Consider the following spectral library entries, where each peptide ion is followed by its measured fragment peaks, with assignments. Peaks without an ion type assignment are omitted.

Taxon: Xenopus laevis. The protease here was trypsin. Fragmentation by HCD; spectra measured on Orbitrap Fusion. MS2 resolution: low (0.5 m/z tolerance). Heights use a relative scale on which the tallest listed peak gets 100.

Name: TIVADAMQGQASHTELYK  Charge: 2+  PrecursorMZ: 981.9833
129.21 4 (y1-H2O),
147.11 2 (y1),
187.25 7 (a2),
215.13 7 (b2),
286.08 3 (a3),
314.17 6 (b3),
385.20 3 (b4),
553.27 13 (b6-H2O),
554.26 3 (b6-H2O 13C),
571.16 36 (b6),
869.30 100 (b9-H2O),
877.51 5 (y7),
1133.59 8 (y10),
1134.57 5 (y10 13C),
1392.56 5 (y12),
1540.59 3 (b15),
1578.74 2 (y14),
1579.61 2 (y14 13C),
1649.82 2 (y15),
1650.75 3 (y15 13C)
Certainty: very high

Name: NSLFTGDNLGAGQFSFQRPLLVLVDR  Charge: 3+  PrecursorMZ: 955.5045
175.17 38 (y1),
202.17 31 (b2),
297.12 28 (b3-H2O),
315.15 49 (b3),
541.17 11 (y9(2+)),
583.46 7 (y5-H2O),
601.57 8 (y5),
678.46 8 (y11(2+)),
755.30 14 (b15(2+)),
888.23 16 (y15(2+)),
888.88 16 (y24(3+)),
923.78 25 (y16(2+)),
952.25 92 (y17(2+)),
1008.72 24 (y18(2+)),
1065.67 63 (y19(2+)),
1151.80 75 (y21(2+)),
1193.47 20 (y22-H2O(2+)),
1202.30 100 (y22(2+)),
1275.85 69 (y23(2+))
Certainty: very high

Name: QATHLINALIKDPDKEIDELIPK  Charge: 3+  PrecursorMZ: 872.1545
129.06 51 (y1-H2O),
183.11 19 (b2-NH3),
200.08 17 (b2),
226.17 22 (y2-H2O),
244.14 100 (y2),
301.16 8 (b3),
481.69 15 (b9(2+)),
647.36 16 (b6-NH3),
706.70 13 (y12(2+)),
945.49 16 (b9-NH3),
1058.61 15 (b10-NH3),
1089.62 27 (y19(2+)),
1120.74 26 (b20-H2O(2+)),
1177.38 25 (b21-H2O(2+)),
1296.65 15 (y11),
1297.69 10 (y11 13C),
1318.87 13 (b12),
1530.79 6 (b14)
Certainty: very high

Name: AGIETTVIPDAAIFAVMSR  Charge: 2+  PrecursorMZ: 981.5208
129.09 6 (b2),
175.17 2 (y1),
242.13 5 (b3),
371.15 3 (b4),
454.29 3 (b5-H2O),
472.25 3 (b5),
555.27 8 (b6-H2O),
573.30 3 (b6),
644.38 3 (a7),
654.33 14 (b7-H2O),
655.19 4 (b7-H2O 13C),
672.32 6 (b7),
710.19 2 (y6),
767.35 5 (b8-H2O),
823.49 2 (y7),
894.52 2 (y8),
965.39 10 (y9),
966.49 6 (y9 13C),
1160.55 5 (y11-NH3),
1161.69 3 (y11-NH3 13C),
1177.58 100 (y11),
1178.58 57 (y11 13C),
1290.67 34 (y12),
1291.66 25 (y12 13C),
1389.70 10 (y13),
1390.71 11 (y13 13C),
1490.76 7 (y14),
1491.76 8 (y14 13C),
1591.82 4 (y15)
Certainty: very high

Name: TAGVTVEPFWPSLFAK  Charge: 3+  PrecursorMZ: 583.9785
130.03 12 (y1-NH3),
145.04 23 (a2),
159.04 99 (imm. W),
173.10 23 (b2),
218.14 10 (y2),
230.06 11 (b3),
301.15 7 (a4),
311.18 7 (b4-H2O),
329.25 10 (b4),
331.70 21 (y6(2+)),
365.16 13 (y3),
430.22 8 (b5),
478.24 7 (y4),
511.22 12 (b6-H2O),
565.35 14 (y5),
640.28 8 (b7-H2O),
644.38 5 (y6-H2O),
658.26 11 (b7),
662.34 100 (y6),
663.33 31 (y6 13C),
737.28 4 (b8-H2O),
831.39 3 (y7-NH3),
848.44 28 (y7),
849.47 15 (y7 13C),
884.38 2 (b9-H2O),
902.41 5 (b9),
995.47 9 (y8),
1092.55 15 (y9),
1093.59 11 (y9 13C),
1221.64 2 (y10),
1222.60 1 (y10 13C)
Certainty: very high